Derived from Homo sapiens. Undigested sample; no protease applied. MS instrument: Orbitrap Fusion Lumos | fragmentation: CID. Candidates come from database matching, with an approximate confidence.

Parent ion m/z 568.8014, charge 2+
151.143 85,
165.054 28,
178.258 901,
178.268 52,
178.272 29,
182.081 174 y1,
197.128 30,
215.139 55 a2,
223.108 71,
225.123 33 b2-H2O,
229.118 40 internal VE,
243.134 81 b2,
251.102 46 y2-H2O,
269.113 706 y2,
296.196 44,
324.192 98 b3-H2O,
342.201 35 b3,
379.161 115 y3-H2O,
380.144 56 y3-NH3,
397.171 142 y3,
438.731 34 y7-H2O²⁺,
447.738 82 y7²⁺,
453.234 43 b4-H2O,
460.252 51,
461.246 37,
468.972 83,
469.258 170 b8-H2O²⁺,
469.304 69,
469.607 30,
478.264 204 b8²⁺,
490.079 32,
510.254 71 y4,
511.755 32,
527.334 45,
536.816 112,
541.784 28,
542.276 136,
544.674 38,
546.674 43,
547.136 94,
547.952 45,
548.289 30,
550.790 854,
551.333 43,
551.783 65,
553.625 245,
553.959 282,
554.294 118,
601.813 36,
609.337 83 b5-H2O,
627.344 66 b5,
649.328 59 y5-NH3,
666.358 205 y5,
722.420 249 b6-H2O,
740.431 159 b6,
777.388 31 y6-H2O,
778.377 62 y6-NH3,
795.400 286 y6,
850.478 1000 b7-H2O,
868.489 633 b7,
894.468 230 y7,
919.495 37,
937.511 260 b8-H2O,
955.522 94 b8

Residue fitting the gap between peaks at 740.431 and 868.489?
Delta = 128.058; match: glutamine (Q) (residue mass 128.059).

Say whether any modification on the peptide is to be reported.
The answer is no.

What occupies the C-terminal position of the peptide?
Tyrosine, written Y.

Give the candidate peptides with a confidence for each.
ELVERLQSY - confident, 99%

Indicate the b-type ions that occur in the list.
b2, b3, b5, b6, b7 and b8.